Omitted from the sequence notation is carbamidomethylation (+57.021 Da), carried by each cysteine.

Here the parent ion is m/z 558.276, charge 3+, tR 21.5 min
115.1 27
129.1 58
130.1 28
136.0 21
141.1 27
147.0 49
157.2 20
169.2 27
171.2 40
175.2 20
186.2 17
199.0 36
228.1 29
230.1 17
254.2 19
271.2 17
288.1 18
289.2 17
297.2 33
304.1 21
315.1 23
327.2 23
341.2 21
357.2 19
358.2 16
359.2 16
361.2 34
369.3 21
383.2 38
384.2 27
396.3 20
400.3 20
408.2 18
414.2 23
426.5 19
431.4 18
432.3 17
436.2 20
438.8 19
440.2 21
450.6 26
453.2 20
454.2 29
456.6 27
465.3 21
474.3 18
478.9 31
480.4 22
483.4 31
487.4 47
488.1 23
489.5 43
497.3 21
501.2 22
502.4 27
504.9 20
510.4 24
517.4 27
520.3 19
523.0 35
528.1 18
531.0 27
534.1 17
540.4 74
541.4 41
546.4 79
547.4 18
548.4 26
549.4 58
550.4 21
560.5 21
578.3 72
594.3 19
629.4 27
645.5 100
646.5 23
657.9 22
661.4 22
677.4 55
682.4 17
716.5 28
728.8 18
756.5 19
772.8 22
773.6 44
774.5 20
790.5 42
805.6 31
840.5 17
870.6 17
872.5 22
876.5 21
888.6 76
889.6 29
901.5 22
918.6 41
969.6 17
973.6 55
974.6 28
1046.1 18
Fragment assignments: {"147.0": "y1 +K", "289.2": "y3 +AA", "578.3": "y6 +SSD", "677.4": "y7 +V", "805.6": "y8 +Q", "876.5": "y9 +A", "438.8": "y9^2+", "973.6": "y10 +P", "487.4": "y10^2+", "523.0": "y11^2+ +A", "657.9": "y14^2+ +AAQ", "230.1": "b3 +AAS", "359.2": "b4 +E", "501.2": "b6 +AA", "629.4": "b7 +Q", "548.4": "b12^2+", "129.1": "y1-H2O", "271.2": "y3-H2O", "474.3": "y5-NH3", "341.2": "b4-H2O", "682.4": "b8-H2O", "115.1": "a2", "974.6": "y10 iso1"}
Best candidate: AASEAAQAPAQVSSDAAK
Reliability: near certain, 99%
Runners-up: n/a
Molecular formula: C68H113N21O28
Bonds covered: 11 of 17
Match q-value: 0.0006
Protein's organism: Toxoplasma gondii
Observed mass: 1671.806 Da
Stretches of unproven order: A1-S3, S13-D15

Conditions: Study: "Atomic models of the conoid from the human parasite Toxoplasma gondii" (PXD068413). The sample originates from Toxoplasma gondii. Enzymatic digestion was performed using trypsin. The peptides were measured on Orbitrap Eclipse. Expect fragment mass errors of up to 0.5 m/z.